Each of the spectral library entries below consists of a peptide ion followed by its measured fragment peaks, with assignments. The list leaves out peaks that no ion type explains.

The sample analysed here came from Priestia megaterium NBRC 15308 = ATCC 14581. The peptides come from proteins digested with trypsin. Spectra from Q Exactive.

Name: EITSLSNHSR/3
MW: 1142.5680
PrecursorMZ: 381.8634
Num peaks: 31
84.045 34 E-H2O immonium
86.097 100 L/I immonium
87.056 10 N immonium
102.055 13 a1
110.071 16 H immonium
112.087 7 R-NH3 immonium
158.092 6 y1-NH3
161.092 22 TS-CO internal
171.076 5 TS-H2O internal
173.128 51 SL-CO internal
175.119 27 y1
183.112 4 SL-H2O internal
189.087 9 TS internal
200.109 8 y3++
201.123 8 SL internal
215.139 24 a2
225.123 8 b2-H2O
248.617 6 y4-NH3++
257.130 5 y4++
262.150 21 y2
291.640 4 y5-H2O++
292.132 17 y5-NH3++
326.171 6 b3-H2O
357.187 8 y6++
392.191 3 y7-NH3++
399.209 15 y3
400.702 4 y7++
513.253 15 y4
583.261 8 y5-NH3
600.284 82 y5
713.365 10 y6
Est. probability: 99%

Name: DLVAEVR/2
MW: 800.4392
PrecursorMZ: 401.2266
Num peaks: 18
72.081 30 V immonium
84.045 10 E-H2O immonium
86.097 54 L/I immonium
88.040 7 a1
102.055 6 E immonium
112.087 1 R-NH3 immonium
143.118 5 VA-CO internal
158.092 2 y1-NH3
171.112 2 VA internal
175.119 7 y1
201.123 100 a2
229.118 20 b2
257.164 3 y2-NH3
274.187 9 y2
386.203 2 y3-NH3
403.228 2 y3
474.268 5 y4
573.337 2 y5
Est. probability: 98%

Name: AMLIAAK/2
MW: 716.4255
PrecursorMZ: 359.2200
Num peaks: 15
84.081 21 K-NH3 immonium
86.097 100 L/I immonium
104.053 14 M immonium
129.102 29 y1-H2O
130.086 15 y1-NH3
147.113 20 y1
175.090 88 a2
200.139 5 y2-H2O
201.123 3 y2-NH3
203.084 23 b2
218.150 12 y2
289.187 21 y3
298.213 6 LIA internal
402.270 9 y4
515.354 5 y5
Est. probability: 99%

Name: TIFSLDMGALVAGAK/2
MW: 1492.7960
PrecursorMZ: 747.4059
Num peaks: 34
104.053 3 M immonium
120.081 33 F immonium
129.102 10 y1-H2O
130.086 4 y1-NH3
143.118 5 VA-CO internal
147.113 6 y1
171.113 2 VA internal
187.144 100 a2
197.128 4 b2-H2O
201.123 3 y2-NH3
207.112 7 FS-CO internal
215.139 29 b2
217.097 3 FS-H2O internal
218.149 3 y2
228.134 2 VAG internal
229.119 2 LD internal
233.165 2 IF-CO internal
235.107 9 FS internal
242.150 3 GAL internal
260.106 3 MGA internal
261.158 2 IF internal
275.171 8 y3
316.151 3 SLD internal
346.208 17 y4
431.227 3 b4-H2O
445.277 9 y5
463.218 3 FSLD internal
558.359 5 y6
629.397 2 y7
686.422 11 y8
817.459 12 y9
932.487 9 y10
1132.595 2 y12
1279.657 4 y13
Est. probability: 99%